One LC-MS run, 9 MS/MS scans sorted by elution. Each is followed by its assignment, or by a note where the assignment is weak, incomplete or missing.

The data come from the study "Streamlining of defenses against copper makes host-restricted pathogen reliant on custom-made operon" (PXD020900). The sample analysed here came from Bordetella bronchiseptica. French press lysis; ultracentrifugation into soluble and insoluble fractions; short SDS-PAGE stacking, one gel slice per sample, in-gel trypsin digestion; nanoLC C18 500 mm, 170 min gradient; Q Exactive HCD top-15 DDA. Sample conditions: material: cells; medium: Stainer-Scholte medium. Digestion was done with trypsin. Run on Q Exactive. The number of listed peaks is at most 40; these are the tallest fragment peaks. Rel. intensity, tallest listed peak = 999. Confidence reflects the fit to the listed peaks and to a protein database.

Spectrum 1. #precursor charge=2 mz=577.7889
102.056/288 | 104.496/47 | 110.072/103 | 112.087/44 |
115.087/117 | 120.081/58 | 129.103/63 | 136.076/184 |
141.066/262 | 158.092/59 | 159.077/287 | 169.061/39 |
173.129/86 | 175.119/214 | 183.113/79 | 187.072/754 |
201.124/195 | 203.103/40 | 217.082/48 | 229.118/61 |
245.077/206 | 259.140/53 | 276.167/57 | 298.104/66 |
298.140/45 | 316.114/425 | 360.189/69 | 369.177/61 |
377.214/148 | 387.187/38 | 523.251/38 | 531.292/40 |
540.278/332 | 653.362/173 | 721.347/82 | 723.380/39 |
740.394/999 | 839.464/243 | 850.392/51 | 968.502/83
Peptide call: ADEVSLYTTR
Est. probability: 0.99
PTMs: none; Calculated monoisotopic mass: 1153.5615 Da; Error: +1.5 ppm; Intensity explained: 84%; Source protein: ABC transporter, solute-binding protein (L490_2762, A0ABR4RJH4); Protein positions: 31-40
Fragment annotation:
y6+	740.39
b2+	187.07
b3+	316.11
y4+	540.28
immonium E	102.06
a2+	159.08
y7+	839.46
y1+	175.12
int DE	245.08
int SL	201.12
immonium Y	136.08
y5+	653.36
y3+	377.21
int SL-CO	173.13
y8+	968.50
int SL-H2O	183.11
y3-NH3+	360.19
b3-H2O+	298.10
int EV	229.12
y1-NH3+	158.09
y2+	276.17
y2-NH3+	259.14
int DE-CO	217.08
immonium R-NH3	112.09
int TT	203.10
b2-H2O+	169.06
y4-NH3+	523.25

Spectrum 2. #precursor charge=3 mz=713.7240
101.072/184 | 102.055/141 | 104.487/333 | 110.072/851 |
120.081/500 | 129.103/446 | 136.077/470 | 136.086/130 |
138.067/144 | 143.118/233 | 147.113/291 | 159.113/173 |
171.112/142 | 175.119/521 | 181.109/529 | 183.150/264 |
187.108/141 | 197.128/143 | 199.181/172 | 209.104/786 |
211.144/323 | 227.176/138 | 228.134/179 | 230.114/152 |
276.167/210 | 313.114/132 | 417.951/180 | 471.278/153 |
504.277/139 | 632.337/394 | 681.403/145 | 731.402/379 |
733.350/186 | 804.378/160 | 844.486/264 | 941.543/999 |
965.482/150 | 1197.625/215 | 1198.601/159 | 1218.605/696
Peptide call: ERKPVASVSNEPLVQVETR picked at isotope +1
Est. probability: 0.90
PTMs: none; Calculated monoisotopic mass: 2137.1491 Da; Intensity explained: 31%; Source protein: N-acetyltransferase YedL (L490_3547, A0ABR4RJ45); Protein positions: 132-150
Fragment annotation:
y8+	941.54
y1+	175.12
y5+	632.34
y6+	731.40
y7+	844.49
b11+	1197.63
y2+	276.17
immonium Q	101.07
y8++	471.28
b6+	681.40
a1+	102.06
y4+	504.28

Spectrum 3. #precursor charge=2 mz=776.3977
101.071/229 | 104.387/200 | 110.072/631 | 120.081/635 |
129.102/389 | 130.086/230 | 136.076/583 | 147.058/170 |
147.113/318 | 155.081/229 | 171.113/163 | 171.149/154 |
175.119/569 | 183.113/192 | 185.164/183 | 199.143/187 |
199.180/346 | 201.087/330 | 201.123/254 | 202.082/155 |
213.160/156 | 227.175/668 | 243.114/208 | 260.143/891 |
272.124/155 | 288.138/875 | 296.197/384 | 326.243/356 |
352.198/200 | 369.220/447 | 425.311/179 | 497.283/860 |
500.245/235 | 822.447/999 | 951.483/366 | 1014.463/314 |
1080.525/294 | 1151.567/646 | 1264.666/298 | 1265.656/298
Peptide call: LC(pam)IAEEPLDQPPR
Est. probability: 0.75
Next best: another sequence or form - 0.25
Fragment annotation:
y7+	822.45
a2+	260.14
b2+	288.14
y4+	497.28
y10+	1151.57
y1+	175.12
y3+	369.22
y8+	951.48
int AE	201.09
y11+	1264.67
y9+	1080.53
immonium Q	101.07
y3-NH3+	352.20

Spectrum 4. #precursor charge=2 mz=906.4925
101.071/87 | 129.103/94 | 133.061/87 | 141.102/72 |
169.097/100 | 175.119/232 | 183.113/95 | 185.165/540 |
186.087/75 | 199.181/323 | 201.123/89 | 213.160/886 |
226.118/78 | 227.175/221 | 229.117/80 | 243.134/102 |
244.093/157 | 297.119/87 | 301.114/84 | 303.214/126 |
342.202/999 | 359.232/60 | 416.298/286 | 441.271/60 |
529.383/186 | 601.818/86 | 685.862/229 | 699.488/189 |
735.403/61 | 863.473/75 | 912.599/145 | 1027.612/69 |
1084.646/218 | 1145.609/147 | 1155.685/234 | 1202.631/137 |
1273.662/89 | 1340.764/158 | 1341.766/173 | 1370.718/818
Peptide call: VLEVPAGPGQNAFDIKR picked at isotope +1
Est. probability: 0.99
PTMs: none; Calculated monoisotopic mass: 1809.9737 Da; Intensity explained: 68%; Source protein: Bifunctional purine biosynthesis protein PurH (purH, A0ABR4RB19); Protein positions: 365-381
Fragment annotation:
b3+	342.20
b2+	213.16
y13+	1370.72
a2+	185.17
y3+	416.30
y1+	175.12
y13++	685.86
y10+	1145.61
y11+	1202.63
y2+	303.21
int LE	243.13
int PA	169.10
y12+	1273.66
int EV-CO	201.12
immonium Q	101.07
y11++	601.82
int EV	229.12
int PAG	226.12
int GQ	186.09
y7+	863.47
int PA-CO	141.10
y14++	735.40
b4+	441.27

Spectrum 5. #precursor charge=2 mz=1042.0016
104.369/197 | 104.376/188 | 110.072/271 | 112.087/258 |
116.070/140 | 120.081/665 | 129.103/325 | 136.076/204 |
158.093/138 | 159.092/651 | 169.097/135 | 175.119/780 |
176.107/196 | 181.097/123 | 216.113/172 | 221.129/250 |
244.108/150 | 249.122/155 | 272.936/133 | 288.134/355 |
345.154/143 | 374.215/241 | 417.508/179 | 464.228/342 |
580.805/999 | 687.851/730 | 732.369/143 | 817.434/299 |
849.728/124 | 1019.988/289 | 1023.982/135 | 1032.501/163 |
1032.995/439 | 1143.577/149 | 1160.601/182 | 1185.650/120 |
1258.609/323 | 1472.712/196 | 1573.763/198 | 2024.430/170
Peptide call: FTGWTDVDLTETGREQAR picked at isotope +1
Est. probability: 0.90
PTMs: none; Calculated monoisotopic mass: 2080.9814 Da; Intensity explained: 66%; Source protein: 2,3-bisphosphoglycerate-dependent phosphoglycerate mutase (gpmA, Q7WQN2); Protein positions: 20-37
Fragment annotation:
y10++	580.81
y1+	175.12
y12++	687.85
immonium F	120.08
immonium W	159.09
precursor-H2O++ isotope	1033.00
b3-H2O+	288.13
y11-NH3+	1258.61
y7+	817.43
immonium R-NH3	112.09
a2+	221.13
y3+	374.22
y10+	1160.60
int GW-CO	216.11
precursor-H2O++	1032.50
b2+	249.12
int GW	244.11
y10-NH3+	1143.58
int TGW	345.15
y1-NH3+	158.09

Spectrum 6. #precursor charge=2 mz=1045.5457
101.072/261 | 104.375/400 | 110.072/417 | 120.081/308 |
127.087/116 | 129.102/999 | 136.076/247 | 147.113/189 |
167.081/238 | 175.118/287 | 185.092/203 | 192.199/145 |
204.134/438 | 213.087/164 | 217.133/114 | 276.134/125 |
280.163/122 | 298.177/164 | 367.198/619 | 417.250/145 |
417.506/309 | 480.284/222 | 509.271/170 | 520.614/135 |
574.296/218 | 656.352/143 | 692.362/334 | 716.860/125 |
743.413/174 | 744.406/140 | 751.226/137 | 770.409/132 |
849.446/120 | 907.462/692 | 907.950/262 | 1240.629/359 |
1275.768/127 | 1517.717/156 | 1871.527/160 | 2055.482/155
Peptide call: KFPSLFEPVHGSAPDIYGK picked at isotope +1
Est. probability: 0.90
PTMs: none; Calculated monoisotopic mass: 2088.0680 Da; Intensity explained: 52%; Source protein: D-malate dehydrogenase (decarboxylating) (L490_1677, A0ABR4REE9); Protein positions: 272-290
Fragment annotation:
y1-H2O+	129.10
y9+	907.46
y3+	367.20
y2+	204.13
immonium H	110.07
y12+	1240.63
y6+	692.36
immonium F	120.08
immonium Y	136.08
y4+	480.28
y1+	147.11
int PSL	298.18
int PSL-H2O	280.16
b7+	849.45

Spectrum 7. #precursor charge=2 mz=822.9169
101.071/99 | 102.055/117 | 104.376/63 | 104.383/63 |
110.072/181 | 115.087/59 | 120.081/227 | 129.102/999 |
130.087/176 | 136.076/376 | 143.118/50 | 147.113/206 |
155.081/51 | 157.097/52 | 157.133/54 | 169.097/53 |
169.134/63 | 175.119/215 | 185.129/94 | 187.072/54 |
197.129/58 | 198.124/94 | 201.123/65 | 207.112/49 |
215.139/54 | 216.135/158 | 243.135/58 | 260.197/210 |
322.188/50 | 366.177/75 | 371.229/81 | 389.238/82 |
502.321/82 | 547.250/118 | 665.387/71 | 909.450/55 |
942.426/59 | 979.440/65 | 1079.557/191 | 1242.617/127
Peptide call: EGSKYGIEDYLELK picked at isotope +1
Est. probability: 0.99
PTMs: none; Calculated monoisotopic mass: 1642.8090 Da; Intensity explained: 60%; Source protein: Succinate-semialdehyde dehydrogenase [NAD(P)+] (L490_1587, A0ABR4RCX0); Protein positions: 468-481
Fragment annotation:
y1-H2O+	129.10
immonium Y	136.08
y2+	260.20
y1+	147.11
y9+	1079.56
y1-NH3+	130.09
y10+	1242.62
b5-H2O+	547.25
a1+	102.06
y4+	502.32
y3+	389.24
y3-H2O+	371.23
y5+	665.39
b9+	979.44
y7+	909.45
b2+	187.07

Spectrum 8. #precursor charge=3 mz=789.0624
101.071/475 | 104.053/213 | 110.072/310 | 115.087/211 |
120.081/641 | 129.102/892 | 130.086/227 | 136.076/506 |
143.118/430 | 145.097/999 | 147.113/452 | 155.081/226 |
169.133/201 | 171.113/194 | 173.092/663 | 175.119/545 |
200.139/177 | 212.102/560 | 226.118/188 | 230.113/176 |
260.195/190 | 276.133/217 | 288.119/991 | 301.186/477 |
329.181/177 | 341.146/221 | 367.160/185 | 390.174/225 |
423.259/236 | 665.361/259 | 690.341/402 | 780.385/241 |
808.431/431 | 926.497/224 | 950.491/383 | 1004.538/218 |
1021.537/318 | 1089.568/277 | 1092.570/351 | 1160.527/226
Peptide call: TADMQAVE(me)KDGIAAGLDNQYLK
Est. probability: 0.40
Next best: TADMQAVEKD(me)GIAAGLDNQYLK - 0.30; TADMQAVEK(me)DGIAAGLDNQYLK - 0.15; another sequence or form - 0.15
Source protein: Azurin (BB3856, P0A321); Protein positions: 74-95
Fragment annotation (best match):
a2+	145.10
b3+	288.12
y1-H2O+	129.10
b2+	173.09
immonium Y	136.08
immonium Q	101.07
y1+	147.11
int AV-CO	143.12
y8+	950.49
y10+	1092.57
y9+	1021.54
y5+	665.36
y6+	780.39
y3+	423.26
y1-NH3+	130.09
b11+	1160.53
b2-H2O+	155.08
immonium M	104.05
int AV	171.11
y2+	260.20

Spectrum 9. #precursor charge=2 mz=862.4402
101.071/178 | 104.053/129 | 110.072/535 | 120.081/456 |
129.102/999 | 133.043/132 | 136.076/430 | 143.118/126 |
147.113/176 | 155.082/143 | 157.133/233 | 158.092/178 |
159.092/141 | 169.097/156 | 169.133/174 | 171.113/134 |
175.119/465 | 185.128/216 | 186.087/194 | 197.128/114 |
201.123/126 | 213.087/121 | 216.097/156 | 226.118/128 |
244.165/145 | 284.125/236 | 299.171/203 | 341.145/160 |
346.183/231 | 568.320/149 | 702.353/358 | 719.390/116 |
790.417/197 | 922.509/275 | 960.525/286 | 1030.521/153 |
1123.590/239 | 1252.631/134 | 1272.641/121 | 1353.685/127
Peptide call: IANATEYGLAASVWTR picked at isotope +1
Est. probability: 0.95
PTMs: none; Calculated monoisotopic mass: 1721.8737 Da; Intensity explained: 37%; Source protein: Aldehyde dehydrogenase (NAD) family protein (L490_4797, A0ABR4RFC1); Protein positions: 399-414
Fragment annotation:
y1+	175.12
immonium Y	136.08
y6-NH3+	702.35
y9+	960.53
y10+	1123.59
a2+	157.13
b2+	185.13
b3+	299.17
y7+	790.42
y1-NH3+	158.09
immonium W	159.09
y11+	1252.63
y12+	1353.69
y6+	719.39